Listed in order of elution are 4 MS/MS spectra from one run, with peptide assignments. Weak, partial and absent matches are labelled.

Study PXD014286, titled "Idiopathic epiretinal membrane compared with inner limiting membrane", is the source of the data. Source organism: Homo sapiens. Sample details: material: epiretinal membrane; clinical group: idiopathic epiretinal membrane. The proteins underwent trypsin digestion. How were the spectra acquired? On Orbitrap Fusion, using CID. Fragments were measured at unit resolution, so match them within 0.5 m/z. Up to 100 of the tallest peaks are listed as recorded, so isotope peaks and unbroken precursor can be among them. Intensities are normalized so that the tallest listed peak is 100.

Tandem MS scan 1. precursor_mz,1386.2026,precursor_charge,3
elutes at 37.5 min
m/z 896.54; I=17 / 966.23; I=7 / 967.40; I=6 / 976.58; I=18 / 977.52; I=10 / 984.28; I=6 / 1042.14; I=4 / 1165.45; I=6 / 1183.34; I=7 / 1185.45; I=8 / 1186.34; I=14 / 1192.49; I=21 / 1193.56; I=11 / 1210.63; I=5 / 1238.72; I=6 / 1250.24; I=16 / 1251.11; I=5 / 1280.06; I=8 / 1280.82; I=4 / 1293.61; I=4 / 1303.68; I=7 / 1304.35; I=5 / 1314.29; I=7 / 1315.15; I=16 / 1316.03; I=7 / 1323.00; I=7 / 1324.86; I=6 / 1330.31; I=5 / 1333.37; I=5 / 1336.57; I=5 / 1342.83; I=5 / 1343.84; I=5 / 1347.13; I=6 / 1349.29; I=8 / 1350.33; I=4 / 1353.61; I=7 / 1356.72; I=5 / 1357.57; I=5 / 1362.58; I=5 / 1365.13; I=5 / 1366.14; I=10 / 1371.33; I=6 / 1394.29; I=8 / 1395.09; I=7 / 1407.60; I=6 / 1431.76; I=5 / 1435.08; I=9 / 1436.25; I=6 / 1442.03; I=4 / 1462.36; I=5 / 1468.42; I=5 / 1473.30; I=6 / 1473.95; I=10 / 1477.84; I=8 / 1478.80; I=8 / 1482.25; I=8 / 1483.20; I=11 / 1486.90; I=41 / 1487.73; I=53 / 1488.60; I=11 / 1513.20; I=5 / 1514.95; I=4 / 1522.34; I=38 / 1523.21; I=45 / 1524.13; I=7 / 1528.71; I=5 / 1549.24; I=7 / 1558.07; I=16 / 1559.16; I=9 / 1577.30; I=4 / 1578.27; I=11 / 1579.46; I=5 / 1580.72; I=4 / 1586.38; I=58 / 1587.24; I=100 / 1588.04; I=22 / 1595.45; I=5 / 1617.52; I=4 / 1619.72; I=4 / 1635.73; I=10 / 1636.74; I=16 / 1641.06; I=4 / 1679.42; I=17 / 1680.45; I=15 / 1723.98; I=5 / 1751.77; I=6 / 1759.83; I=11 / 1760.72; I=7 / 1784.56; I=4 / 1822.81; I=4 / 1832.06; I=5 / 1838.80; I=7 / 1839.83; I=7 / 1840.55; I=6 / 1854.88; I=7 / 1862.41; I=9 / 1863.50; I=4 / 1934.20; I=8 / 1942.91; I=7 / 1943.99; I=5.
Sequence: MDAC(cam)C(cam)C(cam)SVGAAWGTEEC(cam)EEC(cam)PMRN(deam)TPEYEELC(cam)PR picked at isotope +1 (prob. 70%); alternatively MDAC(cam)C(cam)C(cam)SVGAAWGTEEC(cam)EEC(cam)PMRNTPEYEELC(cam)PR picked at isotope +2 (prob. 20%)
Taxon: Homo sapiens
Fragment annotation (best match):
1586.38 y_26^2+ or b_27-18^2+
1486.90 y_23^2+
1522.34 b_26-18^2+ or y_24^2+
1192.49 y_9
1558.07 y_25^2+
1315.15 y_20^2+
1186.34 y_18^2+
1193.56 y_9 M+1
1759.83 y_29^2+
1394.29 y_22^2+
1183.34 b_11
984.28 b_8
1293.61 y_10

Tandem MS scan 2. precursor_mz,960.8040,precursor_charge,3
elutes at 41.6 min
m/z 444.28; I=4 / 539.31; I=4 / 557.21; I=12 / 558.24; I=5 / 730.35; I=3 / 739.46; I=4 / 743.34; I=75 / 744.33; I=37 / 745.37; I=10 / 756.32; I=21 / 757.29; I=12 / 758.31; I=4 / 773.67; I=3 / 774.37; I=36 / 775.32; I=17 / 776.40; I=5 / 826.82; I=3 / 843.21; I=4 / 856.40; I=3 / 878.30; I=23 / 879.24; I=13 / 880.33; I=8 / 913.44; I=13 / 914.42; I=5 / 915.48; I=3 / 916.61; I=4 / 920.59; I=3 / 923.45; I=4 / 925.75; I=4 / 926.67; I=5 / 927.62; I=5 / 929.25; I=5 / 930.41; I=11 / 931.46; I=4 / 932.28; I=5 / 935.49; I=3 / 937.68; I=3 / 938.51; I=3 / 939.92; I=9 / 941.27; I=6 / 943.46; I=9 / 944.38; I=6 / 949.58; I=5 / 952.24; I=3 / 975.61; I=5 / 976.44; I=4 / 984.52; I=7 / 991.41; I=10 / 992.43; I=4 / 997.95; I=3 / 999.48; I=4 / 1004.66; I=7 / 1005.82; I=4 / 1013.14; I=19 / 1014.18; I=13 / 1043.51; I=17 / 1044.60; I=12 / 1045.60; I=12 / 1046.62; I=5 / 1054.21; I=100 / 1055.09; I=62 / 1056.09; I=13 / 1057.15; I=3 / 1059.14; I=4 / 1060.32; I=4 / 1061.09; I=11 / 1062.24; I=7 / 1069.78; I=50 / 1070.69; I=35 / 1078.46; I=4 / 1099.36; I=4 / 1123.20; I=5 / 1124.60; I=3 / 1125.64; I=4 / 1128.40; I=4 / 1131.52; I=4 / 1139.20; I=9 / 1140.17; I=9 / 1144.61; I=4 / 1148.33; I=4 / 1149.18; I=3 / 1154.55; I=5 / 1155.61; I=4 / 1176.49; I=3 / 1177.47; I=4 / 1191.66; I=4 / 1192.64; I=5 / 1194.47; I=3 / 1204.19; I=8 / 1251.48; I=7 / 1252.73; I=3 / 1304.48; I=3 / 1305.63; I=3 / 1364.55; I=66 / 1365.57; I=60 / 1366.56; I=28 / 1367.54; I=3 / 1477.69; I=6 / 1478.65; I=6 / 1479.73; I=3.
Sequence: GFTGLQGLP(ox)GPP(ox)GP(ox)NGEQGSAGIP(ox)GPFGPR (prob. 25%); alternatively GFTGLQGLP(ox)GP(ox)P(ox)GPNGEQGSAGIP(ox)GPFGPR (prob. 10%)
Fragment annotation (best match):
1054.21 y_22^2+
743.34 y_7
1069.78 b_23^2+
744.33 y_7 M+1
774.37 b_8
756.32 b_8-18
1013.14 b_22^2+
775.32 b_8 M+1
913.44 y_9
757.29 b_8-18 M+1
939.92 b_20-18^2+
1139.20 y_24^2+
914.42 y_9 M+1
1128.40 y_12
920.59 y_19^2+
856.40 y_8

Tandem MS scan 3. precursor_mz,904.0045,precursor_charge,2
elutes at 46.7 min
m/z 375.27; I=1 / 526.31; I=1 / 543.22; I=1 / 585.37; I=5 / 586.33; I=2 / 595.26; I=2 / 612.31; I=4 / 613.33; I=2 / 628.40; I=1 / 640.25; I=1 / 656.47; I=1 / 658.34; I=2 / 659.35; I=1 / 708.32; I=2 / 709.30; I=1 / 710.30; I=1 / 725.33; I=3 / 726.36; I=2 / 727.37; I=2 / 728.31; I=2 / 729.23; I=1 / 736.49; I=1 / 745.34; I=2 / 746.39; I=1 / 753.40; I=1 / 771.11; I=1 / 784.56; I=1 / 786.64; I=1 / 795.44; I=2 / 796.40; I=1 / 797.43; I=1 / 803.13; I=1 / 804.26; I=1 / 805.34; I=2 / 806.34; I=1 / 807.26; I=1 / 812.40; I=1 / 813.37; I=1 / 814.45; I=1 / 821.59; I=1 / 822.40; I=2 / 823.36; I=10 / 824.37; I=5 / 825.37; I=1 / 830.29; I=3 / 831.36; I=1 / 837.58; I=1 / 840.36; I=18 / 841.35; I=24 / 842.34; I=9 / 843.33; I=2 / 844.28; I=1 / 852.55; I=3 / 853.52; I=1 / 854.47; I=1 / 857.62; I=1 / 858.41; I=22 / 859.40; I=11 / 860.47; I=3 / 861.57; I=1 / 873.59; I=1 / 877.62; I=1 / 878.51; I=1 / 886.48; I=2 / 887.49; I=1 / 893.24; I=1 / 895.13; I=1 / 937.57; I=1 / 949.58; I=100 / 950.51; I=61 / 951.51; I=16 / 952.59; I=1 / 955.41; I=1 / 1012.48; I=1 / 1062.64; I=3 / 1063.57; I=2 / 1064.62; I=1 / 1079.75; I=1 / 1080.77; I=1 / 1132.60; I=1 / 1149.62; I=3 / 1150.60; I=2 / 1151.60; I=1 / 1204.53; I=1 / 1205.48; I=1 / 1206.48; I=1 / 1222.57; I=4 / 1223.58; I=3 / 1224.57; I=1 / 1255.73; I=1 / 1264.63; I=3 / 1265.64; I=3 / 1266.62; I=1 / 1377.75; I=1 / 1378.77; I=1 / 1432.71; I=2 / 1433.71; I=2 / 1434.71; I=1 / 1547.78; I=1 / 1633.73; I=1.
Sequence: SDNLLDSIPGPLPLSLR (prob. 99%)
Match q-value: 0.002
Taxon: Homo sapiens
Specificity: one end was not made by the enzyme
Fragment annotation:
949.58 y_9
950.51 y_9 M+1
841.35 b_8-17
858.41 b_8
840.36 b_8-18
859.40 b_8 M+1
842.34 b_8-17 M+1
585.37 y_5
1222.57 b_12
1264.63 y_12
1149.62 y_11
1062.64 y_10
852.55 y_8
1265.64 y_12 M+1
1223.58 b_12 M+1
745.34 b_7
658.34 b_6
586.33 y_5 M+1
1063.57 y_10 M+1
1150.60 y_11 M+1
853.52 y_8 M+1
746.39 b_7 M+1
659.35 b_6 M+1

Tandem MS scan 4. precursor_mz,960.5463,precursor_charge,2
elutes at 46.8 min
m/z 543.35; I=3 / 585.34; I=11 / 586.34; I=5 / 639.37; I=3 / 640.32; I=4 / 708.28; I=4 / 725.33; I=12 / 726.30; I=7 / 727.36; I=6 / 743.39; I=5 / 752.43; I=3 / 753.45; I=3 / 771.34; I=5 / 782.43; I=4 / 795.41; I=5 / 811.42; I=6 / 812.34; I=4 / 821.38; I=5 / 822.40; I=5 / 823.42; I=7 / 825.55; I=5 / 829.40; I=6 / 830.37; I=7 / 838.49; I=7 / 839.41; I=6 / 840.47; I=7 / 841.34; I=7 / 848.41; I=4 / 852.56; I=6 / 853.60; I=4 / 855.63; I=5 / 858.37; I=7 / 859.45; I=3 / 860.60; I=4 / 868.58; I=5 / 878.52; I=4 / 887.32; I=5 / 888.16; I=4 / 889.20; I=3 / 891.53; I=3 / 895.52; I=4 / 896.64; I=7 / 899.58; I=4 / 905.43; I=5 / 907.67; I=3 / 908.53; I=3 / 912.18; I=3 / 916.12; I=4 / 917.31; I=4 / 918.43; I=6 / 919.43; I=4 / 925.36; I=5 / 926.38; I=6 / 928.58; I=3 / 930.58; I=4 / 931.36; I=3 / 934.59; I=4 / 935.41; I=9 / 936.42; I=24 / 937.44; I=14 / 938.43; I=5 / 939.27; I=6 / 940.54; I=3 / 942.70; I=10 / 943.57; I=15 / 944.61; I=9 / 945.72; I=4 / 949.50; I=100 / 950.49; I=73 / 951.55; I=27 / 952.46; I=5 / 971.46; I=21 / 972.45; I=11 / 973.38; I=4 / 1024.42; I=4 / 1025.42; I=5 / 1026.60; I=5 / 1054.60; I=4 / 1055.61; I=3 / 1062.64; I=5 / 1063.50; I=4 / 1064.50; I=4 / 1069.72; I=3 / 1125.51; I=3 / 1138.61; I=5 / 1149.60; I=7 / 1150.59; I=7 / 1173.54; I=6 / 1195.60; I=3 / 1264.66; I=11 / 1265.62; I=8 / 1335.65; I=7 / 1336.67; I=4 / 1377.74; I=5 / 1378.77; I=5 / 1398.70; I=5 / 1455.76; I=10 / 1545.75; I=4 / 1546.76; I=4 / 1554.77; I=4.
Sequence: LSDNLLDSIPGPLPLSLR (prob. 99%)
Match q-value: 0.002
Taxon: Homo sapiens
Specificity: one end was not made by the enzyme
Fragment annotation:
949.50 y_9
950.49 y_9 M+1
971.46 b_9
585.34 y_5
1264.66 y_12
972.45 b_9 M+1
1265.62 y_12 M+1
830.37 a_8
858.37 b_8
1149.60 y_11
1335.65 b_13
852.56 y_8
771.34 b_7
1378.77 y_13 M+1
1062.64 y_10
586.34 y_5 M+1
743.39 a_7
1377.74 y_13
795.41 y_7
1336.67 b_13 M+1
853.60 y_8 M+1
1546.76 b_15 M+1
1545.75 b_15
1125.51 b_11
639.37 b_6-17
859.45 b_8 M+1